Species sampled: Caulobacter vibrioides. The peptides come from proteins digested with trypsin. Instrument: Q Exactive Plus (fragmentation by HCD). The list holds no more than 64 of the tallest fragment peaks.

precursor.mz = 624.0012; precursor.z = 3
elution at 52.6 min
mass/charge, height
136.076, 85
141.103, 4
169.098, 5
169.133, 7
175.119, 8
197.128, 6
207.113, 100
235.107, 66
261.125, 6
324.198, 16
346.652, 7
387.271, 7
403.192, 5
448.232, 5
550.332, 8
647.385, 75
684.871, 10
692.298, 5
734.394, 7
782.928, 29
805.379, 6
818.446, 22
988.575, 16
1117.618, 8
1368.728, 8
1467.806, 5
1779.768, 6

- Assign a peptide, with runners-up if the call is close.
  AYAPVGGHEDLLPYLVR, very high, 99%

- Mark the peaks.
  immonium Y at 136.076; internal AP-CO at 141.103; internal AP at 169.098; internal PV-CO at 169.133; y1 at 175.119; internal PV at 197.128; a2 at 207.113; b2 at 235.107; internal PY at 261.125; y5 2+ at 324.198; y3 at 387.271; b4 at 403.192; internal PVGGH at 448.232; y4 at 550.332; y5 at 647.385; y12 2+ at 684.871; y13 2+ at 734.394; y14 2+ at 782.928; y15 2+ at 818.446; y8 at 988.575; y9 at 1117.618; y12 at 1368.728; y13 at 1467.806

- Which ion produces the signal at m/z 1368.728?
  m/z 1368.728 is due to y12, that is, the last 12 residues (GGHEDLLPYLVR), charge 1+.

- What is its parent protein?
  Bifunctional protein PutA (putA, A0A0H3C5Q1), residues 441 to 457.

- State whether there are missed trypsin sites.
  Missed sites: 0.